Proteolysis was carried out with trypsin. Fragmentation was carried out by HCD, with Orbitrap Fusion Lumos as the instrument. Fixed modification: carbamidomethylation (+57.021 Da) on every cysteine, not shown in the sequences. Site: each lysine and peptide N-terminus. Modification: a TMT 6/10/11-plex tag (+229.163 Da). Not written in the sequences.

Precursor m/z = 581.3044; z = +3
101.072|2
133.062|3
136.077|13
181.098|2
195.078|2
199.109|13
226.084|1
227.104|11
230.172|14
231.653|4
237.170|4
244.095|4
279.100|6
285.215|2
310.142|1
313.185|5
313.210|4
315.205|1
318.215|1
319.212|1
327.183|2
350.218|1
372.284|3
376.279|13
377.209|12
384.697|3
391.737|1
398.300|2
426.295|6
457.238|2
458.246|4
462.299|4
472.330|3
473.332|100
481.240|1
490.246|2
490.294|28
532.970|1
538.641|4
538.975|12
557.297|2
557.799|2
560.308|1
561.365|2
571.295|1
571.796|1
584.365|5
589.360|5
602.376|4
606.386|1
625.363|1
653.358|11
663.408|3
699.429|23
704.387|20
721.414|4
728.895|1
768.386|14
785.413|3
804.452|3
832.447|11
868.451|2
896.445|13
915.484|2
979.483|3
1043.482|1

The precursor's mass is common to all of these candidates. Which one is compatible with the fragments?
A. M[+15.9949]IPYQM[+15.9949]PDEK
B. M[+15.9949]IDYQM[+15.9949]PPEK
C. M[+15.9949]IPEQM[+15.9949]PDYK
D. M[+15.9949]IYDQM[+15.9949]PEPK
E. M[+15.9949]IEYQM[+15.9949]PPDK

D, peptide M[+15.9949]IYDQM[+15.9949]PEPK. Matches (b and y ions) = 3 for A, 9 for B, 3 for C, 12 for D and 4 for E.

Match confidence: almost certain
Peak assignments: 473.332 (y(2)) | 490.294 (b(2)) | 699.429 (y(4)) | 704.387 (b(4)-CH4SO) | 230.172 (cleaved tag) | 768.386 (b(4)) | 136.077 (imm Y) | 376.279 (y(1)) | 896.445 (b(5)) | 199.109 (internal PE-CO) | 377.209 (b(1)) | 832.447 (b(5)-CH4SO) | 227.104 (internal PE) | 653.358 (b(3)) | 279.100 (internal YD) | 426.295 (b(2)-CH4SO) | 584.365 (y(3)-H2O) | 589.360 (b(3)-CH4SO) | 237.170 (y(2)^2) | 462.299 (a(2)) | 602.376 (y(3)) | 244.095 (internal DQ) | 979.483 (b(6)-CH4SO) | 868.451 (a(5)) | 101.072 (imm Q) | 625.363 (a(3)) | 1043.482 (b(6)) | 350.218 (y(4)^2)